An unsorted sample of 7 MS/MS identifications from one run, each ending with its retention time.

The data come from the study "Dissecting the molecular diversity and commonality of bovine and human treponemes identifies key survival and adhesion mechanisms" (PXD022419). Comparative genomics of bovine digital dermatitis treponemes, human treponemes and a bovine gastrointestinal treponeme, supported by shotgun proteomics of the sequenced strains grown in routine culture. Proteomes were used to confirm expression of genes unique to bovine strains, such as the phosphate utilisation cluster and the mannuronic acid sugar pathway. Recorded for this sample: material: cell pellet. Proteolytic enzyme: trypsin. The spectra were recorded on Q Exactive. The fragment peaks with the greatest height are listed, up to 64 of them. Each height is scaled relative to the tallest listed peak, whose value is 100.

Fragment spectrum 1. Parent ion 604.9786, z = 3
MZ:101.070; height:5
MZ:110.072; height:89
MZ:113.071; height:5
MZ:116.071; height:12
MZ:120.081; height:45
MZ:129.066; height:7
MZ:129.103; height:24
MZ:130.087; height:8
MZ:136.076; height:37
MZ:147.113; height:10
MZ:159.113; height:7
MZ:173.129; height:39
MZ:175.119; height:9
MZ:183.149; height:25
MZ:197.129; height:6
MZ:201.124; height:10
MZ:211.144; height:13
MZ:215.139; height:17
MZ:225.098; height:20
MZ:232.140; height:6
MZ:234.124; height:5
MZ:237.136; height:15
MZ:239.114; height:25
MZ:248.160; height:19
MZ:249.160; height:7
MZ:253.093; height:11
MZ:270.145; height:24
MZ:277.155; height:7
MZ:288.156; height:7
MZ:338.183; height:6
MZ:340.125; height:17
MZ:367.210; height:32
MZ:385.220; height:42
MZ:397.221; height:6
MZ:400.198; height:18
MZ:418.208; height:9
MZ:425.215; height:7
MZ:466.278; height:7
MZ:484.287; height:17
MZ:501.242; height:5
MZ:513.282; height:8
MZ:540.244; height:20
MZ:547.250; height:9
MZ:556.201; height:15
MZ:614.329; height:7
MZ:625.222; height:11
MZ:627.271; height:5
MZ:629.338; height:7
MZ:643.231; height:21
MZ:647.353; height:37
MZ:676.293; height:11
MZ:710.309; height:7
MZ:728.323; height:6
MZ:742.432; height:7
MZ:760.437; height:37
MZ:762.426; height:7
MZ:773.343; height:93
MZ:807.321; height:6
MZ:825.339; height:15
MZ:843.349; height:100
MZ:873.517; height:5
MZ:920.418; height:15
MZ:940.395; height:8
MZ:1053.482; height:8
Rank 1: SLSHDSTDPLLYVHTK
How sure: 99%
Peak assignments: 843.349 [b(8)], 110.072 [Imm-H], 385.220 [y(3)], 173.129 [a(2)], 136.076 [Imm-Y], 760.437 [y(6)], 647.353 [y(5)], 367.210 [y(3)-18], 239.114 [internal-HT], 183.149 [internal-PL-28], 270.145 [b(3)-18], 129.103 [y(1)-18], 540.244 [b(5)], 225.098 [internal-SH], 248.160 [y(2)], 400.198 [internal-YVH], 340.125 [internal-SHD], 484.287 [y(4)], 825.339 [b(8)-18], 237.136 [internal-VH], 211.144 [internal-PL], 116.071 [y(2)-17^2+], 253.093 [internal-HD], 201.124 [b(2)], 147.113 [y(1)], 940.395 [b(9)], 513.282 [internal-LYVH], 1053.482 [b(10)], 130.087 [y(1)-17], 277.155 [internal-LY], 425.215 [b(4)], 629.338 [y(5)-18], 710.309 [b(7)-18], 742.432 [y(6)-18], 466.278 [y(4)-18], 288.156 [b(3)], 249.160 [internal-LY-28], 728.323 [b(7)], 338.183 [internal-LSH], 397.221 [a(4)], 627.271 [b(6)], 873.517 [y(7)]
Elution time: 39.1 minutes

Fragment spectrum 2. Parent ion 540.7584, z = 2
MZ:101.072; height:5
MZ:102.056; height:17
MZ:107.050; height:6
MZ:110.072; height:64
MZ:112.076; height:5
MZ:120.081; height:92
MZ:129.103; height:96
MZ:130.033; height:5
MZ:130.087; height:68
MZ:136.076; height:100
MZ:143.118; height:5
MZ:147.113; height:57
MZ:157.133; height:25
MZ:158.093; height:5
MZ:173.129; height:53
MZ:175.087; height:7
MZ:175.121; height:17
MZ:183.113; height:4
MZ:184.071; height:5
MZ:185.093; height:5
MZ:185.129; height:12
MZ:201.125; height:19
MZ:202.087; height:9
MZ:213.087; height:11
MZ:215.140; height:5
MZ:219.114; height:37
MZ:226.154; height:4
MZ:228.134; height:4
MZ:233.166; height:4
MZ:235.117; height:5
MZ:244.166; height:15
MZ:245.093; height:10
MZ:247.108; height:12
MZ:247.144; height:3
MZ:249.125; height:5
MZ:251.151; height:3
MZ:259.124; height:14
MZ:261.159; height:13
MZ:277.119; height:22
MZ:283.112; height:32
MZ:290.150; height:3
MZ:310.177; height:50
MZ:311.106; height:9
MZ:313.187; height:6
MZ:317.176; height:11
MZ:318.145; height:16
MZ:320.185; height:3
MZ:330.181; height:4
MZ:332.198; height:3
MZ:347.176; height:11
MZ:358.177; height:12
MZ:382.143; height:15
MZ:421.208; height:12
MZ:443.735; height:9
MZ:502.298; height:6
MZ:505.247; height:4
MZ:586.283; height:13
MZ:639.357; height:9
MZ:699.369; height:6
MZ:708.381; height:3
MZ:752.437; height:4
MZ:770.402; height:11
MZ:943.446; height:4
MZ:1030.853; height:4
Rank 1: M[Oxidation]YALFEYK
How sure: 99%
Peak assignments: 136.076 [Imm-Y], 129.103 [y(1)-18], 120.081 [Imm-F], 130.087 [y(1)-17], 147.113 [y(1)], 310.177 [y(2)], 283.112 [a(2)], 157.133 [internal-AL-28], 277.119 [internal-FE], 102.056 [Imm-E], 318.145 [b(3)-64], 382.143 [b(3)], 261.159 [internal-LF], 586.283 [y(4)], 185.129 [internal-AL], 247.108 [b(2)-64], 421.208 [y(3)-18], 770.402 [y(6)], 311.106 [b(2)], 699.369 [y(5)], 249.125 [internal-FE-28], 233.166 [internal-LF-28], 332.198 [internal-ALF]
Elution time: 49.5 minutes

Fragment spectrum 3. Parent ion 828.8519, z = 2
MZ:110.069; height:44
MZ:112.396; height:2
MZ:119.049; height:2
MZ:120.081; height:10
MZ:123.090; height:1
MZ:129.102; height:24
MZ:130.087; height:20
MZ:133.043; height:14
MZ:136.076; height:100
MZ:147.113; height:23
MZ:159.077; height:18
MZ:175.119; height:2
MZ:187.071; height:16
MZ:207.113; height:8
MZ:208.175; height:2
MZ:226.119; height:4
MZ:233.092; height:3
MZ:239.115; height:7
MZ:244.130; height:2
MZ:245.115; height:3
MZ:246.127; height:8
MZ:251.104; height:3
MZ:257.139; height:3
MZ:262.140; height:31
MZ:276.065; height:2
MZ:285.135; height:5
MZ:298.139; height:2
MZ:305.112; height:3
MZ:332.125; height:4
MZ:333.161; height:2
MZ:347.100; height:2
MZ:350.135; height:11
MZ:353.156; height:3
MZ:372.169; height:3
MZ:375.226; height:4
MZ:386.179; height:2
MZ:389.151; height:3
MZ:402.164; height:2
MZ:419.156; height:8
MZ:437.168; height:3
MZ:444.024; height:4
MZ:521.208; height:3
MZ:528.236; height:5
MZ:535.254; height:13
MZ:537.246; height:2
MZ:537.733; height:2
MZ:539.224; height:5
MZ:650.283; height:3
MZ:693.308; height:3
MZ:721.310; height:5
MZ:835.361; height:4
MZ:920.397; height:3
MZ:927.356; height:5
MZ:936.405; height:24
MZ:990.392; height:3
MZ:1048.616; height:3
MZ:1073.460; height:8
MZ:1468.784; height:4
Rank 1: DAYSFHTNADC[Carbamidomethyl]LDK
How sure: 99%
Peak assignments: 136.076 [Imm-Y], 110.069 [Imm-H], 262.140 [y(2)], 129.102 [y(1)-18], 936.405 [y(8)], 147.113 [y(1)], 130.087 [y(1)-17], 159.077 [a(2)], 187.071 [b(2)], 133.043 [Imm-C(cam)], 535.254 [y(4)], 350.135 [b(3)], 120.081 [Imm-F], 419.156 [b(4)-18], 1073.460 [y(9)], 239.115 [internal-HT], 285.135 [internal-FH], 721.310 [y(6)], 528.236 [y(9)-18^2+], 375.226 [y(3)], 332.125 [b(3)-18], 835.361 [y(7)], 233.092 [internal-YS-18], 245.115 [y(2)-17], 650.283 [y(5)], 257.139 [internal-FH-28], 437.168 [b(4)], 372.169 [internal-SFH], 990.392 [b(9)-17], 353.156 [internal-HTN], 389.151 [internal-DC[Carbamidomethyl]L], 251.104 [internal-YS], 347.100 [internal-ADC[Carbamidomethyl]], 386.179 [internal-FHT], 244.130 [y(2)-18], 402.164 [internal-TNAD], 276.065 [internal-DC[Carbamidomethyl]]
Elution time: 38.0 minutes

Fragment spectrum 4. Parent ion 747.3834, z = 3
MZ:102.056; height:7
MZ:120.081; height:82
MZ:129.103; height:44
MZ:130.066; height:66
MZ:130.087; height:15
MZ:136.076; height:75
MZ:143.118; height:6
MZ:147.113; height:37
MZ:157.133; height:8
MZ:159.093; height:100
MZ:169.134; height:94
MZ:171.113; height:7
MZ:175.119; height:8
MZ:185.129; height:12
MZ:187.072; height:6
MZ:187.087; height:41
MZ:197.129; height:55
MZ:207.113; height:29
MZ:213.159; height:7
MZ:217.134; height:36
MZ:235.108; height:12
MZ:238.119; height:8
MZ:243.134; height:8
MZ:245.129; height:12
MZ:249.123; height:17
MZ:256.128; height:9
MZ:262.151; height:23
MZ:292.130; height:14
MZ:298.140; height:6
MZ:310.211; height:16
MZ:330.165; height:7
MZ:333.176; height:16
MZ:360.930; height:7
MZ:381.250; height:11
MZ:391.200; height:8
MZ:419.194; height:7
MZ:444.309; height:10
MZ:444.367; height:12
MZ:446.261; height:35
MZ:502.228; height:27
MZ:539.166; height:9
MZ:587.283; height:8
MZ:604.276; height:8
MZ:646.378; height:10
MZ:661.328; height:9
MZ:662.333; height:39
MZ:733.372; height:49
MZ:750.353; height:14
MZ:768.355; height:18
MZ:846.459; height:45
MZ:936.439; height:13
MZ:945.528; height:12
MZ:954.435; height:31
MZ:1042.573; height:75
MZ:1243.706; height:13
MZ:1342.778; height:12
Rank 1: TPGTYTFWPFPVLASELGEK
How sure: 99%
Peak assignments: 159.093 [Imm-W], 169.134 [internal-PV-28], 120.081 [Imm-F], 136.076 [Imm-Y], 1042.573 [y(10)], 130.066 [y(2)-17^2+], 197.129 [internal-PV], 733.372 [y(7)], 846.459 [y(8)], 129.103 [y(1)-18], 662.333 [y(6)], 147.113 [y(1)], 217.134 [internal-PF-28], 446.261 [y(4)], 954.435 [b(8)], 502.228 [b(5)-18], 768.355 [b(7)], 249.123 [internal-TF], 310.211 [internal-PVL], 333.176 [y(3)], 130.087 [y(1)-17], 750.353 [b(7)-18], 245.129 [internal-PF], 185.129 [internal-LA], 945.528 [y(9)], 381.250 [internal-PVLA], 256.128 [b(3)], 157.133 [internal-LA-28], 238.119 [b(3)-18], 243.134 [internal-EL], 171.113 [a(2)], 419.194 [internal-PGTY], 102.056 [Imm-E], 213.159 [internal-VL], 330.165 [internal-SEL], 187.072 [internal-GE]
Elution time: 89.1 minutes

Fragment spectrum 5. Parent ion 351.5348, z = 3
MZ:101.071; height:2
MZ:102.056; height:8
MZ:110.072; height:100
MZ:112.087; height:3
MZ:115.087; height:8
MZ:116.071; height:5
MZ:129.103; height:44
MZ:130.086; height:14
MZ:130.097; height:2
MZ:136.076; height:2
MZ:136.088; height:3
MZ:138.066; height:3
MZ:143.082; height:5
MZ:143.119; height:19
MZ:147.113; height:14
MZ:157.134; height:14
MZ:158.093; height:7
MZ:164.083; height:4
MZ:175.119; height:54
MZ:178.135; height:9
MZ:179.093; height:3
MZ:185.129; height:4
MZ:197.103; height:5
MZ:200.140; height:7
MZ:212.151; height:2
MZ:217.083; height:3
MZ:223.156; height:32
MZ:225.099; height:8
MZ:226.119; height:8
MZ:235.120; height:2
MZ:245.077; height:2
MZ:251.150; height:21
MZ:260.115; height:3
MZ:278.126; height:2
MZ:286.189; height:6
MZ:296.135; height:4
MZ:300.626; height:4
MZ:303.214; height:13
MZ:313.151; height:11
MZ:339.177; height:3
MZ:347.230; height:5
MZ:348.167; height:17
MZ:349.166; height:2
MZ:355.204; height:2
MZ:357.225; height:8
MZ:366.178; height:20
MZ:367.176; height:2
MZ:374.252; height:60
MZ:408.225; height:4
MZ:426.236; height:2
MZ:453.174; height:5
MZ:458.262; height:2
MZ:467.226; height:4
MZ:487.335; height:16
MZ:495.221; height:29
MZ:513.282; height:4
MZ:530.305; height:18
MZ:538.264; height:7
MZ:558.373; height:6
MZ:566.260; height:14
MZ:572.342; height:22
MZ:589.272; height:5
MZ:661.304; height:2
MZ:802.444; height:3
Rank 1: HIDEAIAKR
How sure: 99%
Peak assignments: 110.072 [Imm-H], 374.252 [y(3)], 175.119 [y(1)], 223.156 [a(2)], 495.221 [b(4)], 251.150 [b(2)], 366.178 [b(3)], 348.167 [b(3)-18], 487.335 [y(4)], 157.134 [internal-AI-28], 566.260 [b(5)], 303.214 [y(2)], 357.225 [y(3)-17], 102.056 [Imm-E], 200.140 [internal-AK], 538.264 [a(5)], 158.093 [y(1)-17], 558.373 [y(5)], 286.189 [y(2)-17], 467.226 [a(4)], 185.129 [internal-AI], 112.087 [Imm-R-17], 217.083 [internal-DE-28], 802.444 [y(7)], 245.077 [internal-DE]
Elution time: 17.2 minutes

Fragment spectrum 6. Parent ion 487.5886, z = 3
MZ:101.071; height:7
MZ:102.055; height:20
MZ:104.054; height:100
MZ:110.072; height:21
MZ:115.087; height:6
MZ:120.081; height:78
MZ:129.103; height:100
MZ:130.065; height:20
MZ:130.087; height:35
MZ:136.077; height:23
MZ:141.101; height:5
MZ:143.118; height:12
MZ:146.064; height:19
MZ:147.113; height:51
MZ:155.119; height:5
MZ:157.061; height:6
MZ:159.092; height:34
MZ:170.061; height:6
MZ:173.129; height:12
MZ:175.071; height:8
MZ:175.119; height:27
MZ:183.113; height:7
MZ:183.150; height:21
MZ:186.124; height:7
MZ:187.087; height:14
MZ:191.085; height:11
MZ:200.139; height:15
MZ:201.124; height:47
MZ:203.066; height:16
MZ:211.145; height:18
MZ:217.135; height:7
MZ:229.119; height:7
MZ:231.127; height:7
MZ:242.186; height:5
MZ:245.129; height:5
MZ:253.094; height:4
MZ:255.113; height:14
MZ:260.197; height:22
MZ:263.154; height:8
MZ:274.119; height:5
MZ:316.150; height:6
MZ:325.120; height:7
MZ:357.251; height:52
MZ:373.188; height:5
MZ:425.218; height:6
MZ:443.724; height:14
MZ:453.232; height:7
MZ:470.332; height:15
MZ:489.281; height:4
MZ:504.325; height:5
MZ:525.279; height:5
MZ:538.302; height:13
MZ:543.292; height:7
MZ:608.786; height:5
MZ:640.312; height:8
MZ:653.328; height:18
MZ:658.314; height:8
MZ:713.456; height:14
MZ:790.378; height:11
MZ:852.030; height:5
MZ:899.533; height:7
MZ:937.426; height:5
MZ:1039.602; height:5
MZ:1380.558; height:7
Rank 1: MSDLDWDKLPLK
How sure: 99%
Peak assignments: 129.103 [y(1)-18], 104.054 [Imm-M], 357.251 [y(3)], 147.113 [y(1)], 130.087 [y(1)-17], 159.092 [Imm-W], 260.197 [y(2)], 470.332 [y(4)], 713.456 [y(6)], 191.085 [a(2)], 899.533 [y(7)], 543.292 [internal-WDKL], 316.150 [internal-SDL], 242.186 [y(2)-18]
Elution time: 55.3 minutes

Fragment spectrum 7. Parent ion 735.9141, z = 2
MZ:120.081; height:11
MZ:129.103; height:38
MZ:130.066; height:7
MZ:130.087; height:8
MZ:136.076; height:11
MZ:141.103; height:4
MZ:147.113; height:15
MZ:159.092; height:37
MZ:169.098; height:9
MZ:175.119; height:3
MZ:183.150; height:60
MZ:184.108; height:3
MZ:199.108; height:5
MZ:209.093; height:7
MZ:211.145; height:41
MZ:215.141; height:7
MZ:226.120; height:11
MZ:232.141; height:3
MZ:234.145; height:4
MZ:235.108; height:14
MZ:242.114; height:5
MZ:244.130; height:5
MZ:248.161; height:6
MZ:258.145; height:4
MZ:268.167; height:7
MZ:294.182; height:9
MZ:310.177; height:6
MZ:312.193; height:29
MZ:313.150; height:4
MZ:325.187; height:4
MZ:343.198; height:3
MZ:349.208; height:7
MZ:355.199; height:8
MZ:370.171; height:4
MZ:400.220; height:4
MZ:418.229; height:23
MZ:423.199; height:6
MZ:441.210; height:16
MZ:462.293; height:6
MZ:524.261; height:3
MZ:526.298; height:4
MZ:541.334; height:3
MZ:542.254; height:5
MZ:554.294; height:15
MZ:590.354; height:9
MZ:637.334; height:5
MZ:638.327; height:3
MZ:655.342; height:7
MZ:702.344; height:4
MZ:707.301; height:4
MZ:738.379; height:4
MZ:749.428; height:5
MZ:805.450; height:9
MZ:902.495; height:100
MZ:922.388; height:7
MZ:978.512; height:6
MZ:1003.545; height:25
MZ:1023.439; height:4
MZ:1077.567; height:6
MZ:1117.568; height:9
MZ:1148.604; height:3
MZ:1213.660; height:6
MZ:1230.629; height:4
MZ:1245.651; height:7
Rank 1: SGLPITPGSAGAITTK
How sure: 99%
Peak assignments: 902.495 [y(10)], 129.103 [y(1)-18], 312.193 [internal-PIT], 1003.545 [y(11)], 441.210 [internal-PGSAGA], 147.113 [y(1)], 590.354 [y(6)], 294.182 [internal-PIT-18], 805.450 [y(9)], 130.087 [y(1)-17], 355.199 [b(4)], 268.167 [internal-GLP], 349.208 [y(3)], 248.161 [y(2)], 462.293 [y(4)], 242.114 [internal-PGS], 313.150 [internal-PGSA], 370.171 [internal-PGSAG], 258.145 [b(3)], 343.198 [internal-GAIT]
Elution time: 44.7 minutes